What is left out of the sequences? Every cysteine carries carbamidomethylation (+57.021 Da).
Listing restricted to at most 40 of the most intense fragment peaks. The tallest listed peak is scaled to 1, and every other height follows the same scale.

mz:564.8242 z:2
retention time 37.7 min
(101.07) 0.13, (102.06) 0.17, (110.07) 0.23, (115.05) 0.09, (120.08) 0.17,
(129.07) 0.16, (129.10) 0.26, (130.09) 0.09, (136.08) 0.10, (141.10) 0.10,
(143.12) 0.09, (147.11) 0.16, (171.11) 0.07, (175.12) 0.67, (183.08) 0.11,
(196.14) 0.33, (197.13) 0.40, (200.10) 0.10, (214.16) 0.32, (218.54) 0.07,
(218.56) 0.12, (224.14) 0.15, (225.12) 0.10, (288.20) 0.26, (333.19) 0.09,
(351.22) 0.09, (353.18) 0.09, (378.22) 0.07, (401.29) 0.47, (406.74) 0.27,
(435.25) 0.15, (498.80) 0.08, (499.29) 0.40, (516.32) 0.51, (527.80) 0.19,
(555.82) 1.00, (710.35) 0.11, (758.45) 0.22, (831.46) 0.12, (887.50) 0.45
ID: QIEK[+114.0429]DLLR
Confidence: more likely than not, 65%
Alternative assignments: QIEK[+114.0429]DILR (less likely, 35%)
Mass alone cannot separate the I and L versions.
Fragment matches (best match): 101.07: a1 | 102.06: imm E | 175.12: y1 | 214.16: a2 | 224.14: b2-18 | 225.12: b2-17 | 288.20: y2 | 353.18: b3-18 | 401.29: y3 | 435.25: y6-18(2+) | 499.29: y4-17 | 516.32: y4 | 555.82: prec-18(2+) | 710.35: b5-18 | 758.45: y5 | 887.50: y6

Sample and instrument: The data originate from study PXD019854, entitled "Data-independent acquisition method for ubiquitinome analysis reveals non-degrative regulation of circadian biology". organism=Homo sapiens. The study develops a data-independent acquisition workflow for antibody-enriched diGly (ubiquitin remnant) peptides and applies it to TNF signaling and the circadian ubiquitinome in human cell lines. Sample conditions: strain: U2OS; material: cells; treatment: MG132 (proteasome inhibitor); dose: 10 µM; time: 4 h; medium: DMEM with 10% fetal bovine serum; extract: diGly (K-ε-GG) antibody enrichment; fraction: pool P2. Proteins were digested with trypsin. Instrument used: Q Exactive. Fragmentation used: HCD.